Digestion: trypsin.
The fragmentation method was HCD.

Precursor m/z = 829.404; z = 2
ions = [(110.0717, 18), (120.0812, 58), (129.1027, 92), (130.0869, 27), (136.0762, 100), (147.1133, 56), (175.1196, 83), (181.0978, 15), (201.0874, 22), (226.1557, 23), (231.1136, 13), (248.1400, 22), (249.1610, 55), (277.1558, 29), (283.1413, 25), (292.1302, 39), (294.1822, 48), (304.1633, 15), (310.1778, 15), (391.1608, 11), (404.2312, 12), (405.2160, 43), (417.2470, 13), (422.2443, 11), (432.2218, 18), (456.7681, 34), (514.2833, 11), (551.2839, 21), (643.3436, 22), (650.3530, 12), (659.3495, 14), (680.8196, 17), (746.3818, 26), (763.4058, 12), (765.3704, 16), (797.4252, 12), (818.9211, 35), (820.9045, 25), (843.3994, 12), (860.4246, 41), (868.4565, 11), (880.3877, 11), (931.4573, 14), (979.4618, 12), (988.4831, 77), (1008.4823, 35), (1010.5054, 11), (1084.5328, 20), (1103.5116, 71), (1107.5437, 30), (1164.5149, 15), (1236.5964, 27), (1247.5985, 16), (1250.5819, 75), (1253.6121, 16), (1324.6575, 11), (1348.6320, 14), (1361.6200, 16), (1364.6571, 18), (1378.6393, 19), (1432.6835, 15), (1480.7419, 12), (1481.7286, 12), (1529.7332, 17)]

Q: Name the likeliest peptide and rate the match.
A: QPGQYSEAFVEQFK
ID confidence: 0.90

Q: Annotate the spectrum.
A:
120.08  imm(F)
129.10  y_1-H2O
130.09  y_1-NH3
136.08  imm(Y)
147.11  y_1
277.16  y_2-NH3
283.14  b_3
294.18  y_2
404.23  y_3-H2O
405.22  y_3-NH3
422.24  y_3
551.28  y_4
650.35  y_5
765.37  y_13++
797.43  y_6
868.46  y_7
1084.53  y_9
1247.60  y_10
1432.68  y_12
1529.73  y_13

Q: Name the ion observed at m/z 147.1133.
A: m/z 147.1133: y_1, the last residue (K), charge 1+.

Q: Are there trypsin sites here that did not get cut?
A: None present.